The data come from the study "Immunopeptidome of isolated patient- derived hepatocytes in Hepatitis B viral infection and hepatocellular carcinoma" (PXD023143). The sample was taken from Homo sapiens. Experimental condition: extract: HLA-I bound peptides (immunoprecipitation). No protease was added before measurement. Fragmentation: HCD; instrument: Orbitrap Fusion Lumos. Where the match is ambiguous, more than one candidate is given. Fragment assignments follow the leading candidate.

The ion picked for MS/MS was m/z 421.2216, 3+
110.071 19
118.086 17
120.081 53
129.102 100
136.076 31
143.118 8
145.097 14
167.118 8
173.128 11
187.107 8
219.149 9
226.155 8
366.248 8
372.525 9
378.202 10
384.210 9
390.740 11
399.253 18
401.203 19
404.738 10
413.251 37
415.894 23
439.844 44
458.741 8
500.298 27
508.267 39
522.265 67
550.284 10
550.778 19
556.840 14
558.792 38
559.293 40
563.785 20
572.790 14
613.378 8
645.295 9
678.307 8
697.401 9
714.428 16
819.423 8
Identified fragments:
y1	118.086
y7	819.423
b6	645.295
b7^2+	401.203
b9^2+	522.265
b10^2+	572.790
b10-H2O^2+	563.785
Assignment: RGQTSDRLETV [99%]
Modifications: none
Elemental formula: C50H88N18O20
Precursor error: +0.6 ppm
Explained intensity: 18%
Neutral mass: 1260.643 Da
Order not shown by the fragments: R1-T4, S5-D6, L8-E9